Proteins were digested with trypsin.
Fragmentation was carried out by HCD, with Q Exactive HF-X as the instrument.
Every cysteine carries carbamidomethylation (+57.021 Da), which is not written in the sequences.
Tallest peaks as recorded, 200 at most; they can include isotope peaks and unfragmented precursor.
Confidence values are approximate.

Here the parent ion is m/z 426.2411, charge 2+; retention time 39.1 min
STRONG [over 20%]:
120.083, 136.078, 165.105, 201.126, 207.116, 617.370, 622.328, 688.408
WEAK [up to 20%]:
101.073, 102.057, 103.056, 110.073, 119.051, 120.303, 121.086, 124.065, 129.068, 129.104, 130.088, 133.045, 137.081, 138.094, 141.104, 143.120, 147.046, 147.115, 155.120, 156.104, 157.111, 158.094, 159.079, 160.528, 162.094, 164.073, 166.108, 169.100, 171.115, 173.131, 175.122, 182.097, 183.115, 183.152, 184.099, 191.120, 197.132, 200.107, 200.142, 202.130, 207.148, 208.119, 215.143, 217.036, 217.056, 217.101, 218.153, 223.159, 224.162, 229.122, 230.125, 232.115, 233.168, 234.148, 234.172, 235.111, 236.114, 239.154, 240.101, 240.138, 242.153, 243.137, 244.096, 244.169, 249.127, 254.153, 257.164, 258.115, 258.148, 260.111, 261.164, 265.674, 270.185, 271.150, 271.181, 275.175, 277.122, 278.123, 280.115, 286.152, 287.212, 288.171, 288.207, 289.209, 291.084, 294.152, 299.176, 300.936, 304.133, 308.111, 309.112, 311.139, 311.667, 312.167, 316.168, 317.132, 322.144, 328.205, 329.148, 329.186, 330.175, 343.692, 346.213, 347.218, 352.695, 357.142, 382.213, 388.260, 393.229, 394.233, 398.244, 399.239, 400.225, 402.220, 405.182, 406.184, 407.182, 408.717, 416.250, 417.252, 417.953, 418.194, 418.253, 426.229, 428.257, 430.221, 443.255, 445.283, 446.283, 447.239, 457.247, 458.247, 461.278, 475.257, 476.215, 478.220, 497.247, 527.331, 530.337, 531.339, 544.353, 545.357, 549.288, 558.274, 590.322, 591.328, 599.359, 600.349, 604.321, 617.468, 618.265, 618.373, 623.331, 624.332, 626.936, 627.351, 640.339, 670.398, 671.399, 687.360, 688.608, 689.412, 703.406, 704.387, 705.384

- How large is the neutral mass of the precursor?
  850.468 Da = 2 × (m/z − 1.00728).

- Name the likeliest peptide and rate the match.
  YASIELR (99%)

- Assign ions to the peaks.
  Y immonium 136.078, internal SI 201.126, y5 617.370, a2 207.116, y6 688.408, y2 288.207, b2 235.111, y5 isotope 618.373, y3 417.252, y1 175.122, y4 530.337, y6 isotope 689.412, internal SI isotope 202.130, internal SI-CO 173.131, internal SI-H2O 183.115, y6-H2O 670.398, Y immonium isotope 137.081, a2 isotope 208.119, y2-NH3 271.181, b3 322.144, b3-H2O 304.133, y3 isotope 418.253, y1-NH3 158.094, y6-H2O isotope 671.399, y4 isotope 531.339, y5-NH3 600.349, y5-H2O 599.359, internal IE 243.137, y3-NH3 400.225, y2 isotope 289.209, b2-H2O 217.101, internal IE-CO 215.143, b2 isotope 236.114, y3-H2O 399.239, internal AS 159.079, E immonium 102.057, a3 294.152, internal SIEL 443.255, y4 2+ 265.674, y1-H2O 157.111

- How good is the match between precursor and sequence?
  Expected m/z 426.2347; deviation +15.0 ppm.

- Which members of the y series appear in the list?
  y1, y2, y3, y4, y5 and y6.

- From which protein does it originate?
  Hydrolase (CNY62_07145, A0A1D2LG34, Brochothrix thermosphacta), residues 83 to 89.

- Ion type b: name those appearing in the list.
  b2 and b3.